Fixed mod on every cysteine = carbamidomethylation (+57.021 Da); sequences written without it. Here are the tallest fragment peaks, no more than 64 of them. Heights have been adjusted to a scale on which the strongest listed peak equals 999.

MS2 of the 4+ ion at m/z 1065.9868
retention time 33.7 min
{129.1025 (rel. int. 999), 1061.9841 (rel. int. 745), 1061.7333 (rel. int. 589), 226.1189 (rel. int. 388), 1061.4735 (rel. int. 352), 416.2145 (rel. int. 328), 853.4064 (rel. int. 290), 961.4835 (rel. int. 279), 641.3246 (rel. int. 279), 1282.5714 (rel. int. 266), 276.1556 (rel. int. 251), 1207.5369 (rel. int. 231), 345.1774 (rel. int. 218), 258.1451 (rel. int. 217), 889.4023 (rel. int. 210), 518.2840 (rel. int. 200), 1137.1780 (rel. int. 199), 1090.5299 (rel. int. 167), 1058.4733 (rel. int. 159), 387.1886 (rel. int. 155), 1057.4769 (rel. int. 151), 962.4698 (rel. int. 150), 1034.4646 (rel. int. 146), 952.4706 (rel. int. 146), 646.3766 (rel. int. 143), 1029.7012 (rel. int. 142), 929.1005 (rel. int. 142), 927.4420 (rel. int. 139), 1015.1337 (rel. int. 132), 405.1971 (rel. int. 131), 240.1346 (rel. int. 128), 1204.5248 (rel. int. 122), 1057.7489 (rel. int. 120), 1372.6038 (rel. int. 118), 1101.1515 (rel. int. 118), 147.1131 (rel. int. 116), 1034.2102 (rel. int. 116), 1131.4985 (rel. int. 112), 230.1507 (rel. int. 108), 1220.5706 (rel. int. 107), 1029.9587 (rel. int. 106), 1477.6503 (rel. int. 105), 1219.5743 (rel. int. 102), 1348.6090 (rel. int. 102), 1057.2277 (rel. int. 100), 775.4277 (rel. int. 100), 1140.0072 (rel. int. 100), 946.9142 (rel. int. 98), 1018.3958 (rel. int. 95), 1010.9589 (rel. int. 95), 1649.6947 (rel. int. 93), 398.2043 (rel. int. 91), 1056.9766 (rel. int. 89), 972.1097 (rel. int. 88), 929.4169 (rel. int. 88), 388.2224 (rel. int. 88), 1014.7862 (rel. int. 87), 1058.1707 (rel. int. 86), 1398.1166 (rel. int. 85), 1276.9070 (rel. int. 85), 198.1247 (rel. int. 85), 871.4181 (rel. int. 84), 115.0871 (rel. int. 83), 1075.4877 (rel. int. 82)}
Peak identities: 147.1131: y1 +K, 276.1556: y2 +E, 405.1971: y3 +E, 518.2840: y4 +L, 646.3766: y5 +K, 775.4277: y6 +E, 961.4835: y8 +GE, 1090.5299: y9 +E, 1219.5743: y10 +E, 1348.6090: y11 +E, 1477.6503: y12 +E, 1649.6947: y14 +GD, 889.4023: y15++ +K, 946.9142: y16++ +D, 1010.9589: y17++ +K, 1075.4877: y18++ +E, 1140.0072: y19++ +E, 1204.5248: y20++ +E, 1207.5369: y30+++, 1282.5714: y32+++ +PQ, 230.1507: b2 +KT, 345.1774: b3 +D, 416.2145: b4 +A, 641.3246: b6 +PQ, 853.4064: b8 +PD, 952.4706: b9 +V, 927.4420: b16++, 871.4181: b22+++, 1014.7862: b26+++, 129.1025: y1-H2O, 258.1451: y2-H2O, 387.1886: y3-H2O, 1131.4985: y19-NH3++, 398.2043: b4-H2O, 1061.4735: prec-H2O++++, 1061.7333: prec-NH3++++, 198.1247: internal PQ-CO, 226.1189: internal PQ, 1061.9841: prec-NH3++++ M+1, 1220.5706: y10 M+1
ID: KTDAPQPDVKEEEEEKEEEKDKGDEEEEGEEKLEEK [0.99]
Modifications: none | Molecular formula: C175H278N44O79 | Calculated mass: 4259.9089 Da | Share of listed intensity explained: 75% | Protein: Calnexin (CANX, P27824) | Species: Homo sapiens | Residues whose order the peaks leave open: K1-T2, P5-Q6, P7-D8, K10-K16, G23-D24, G29-E30

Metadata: Sample source (organism): Homo sapiens. Experimental condition: material: kidney tissue; method: LC-MS/MS, Q Exactive HF. Digest: trypsin. The fragmentation method was HCD.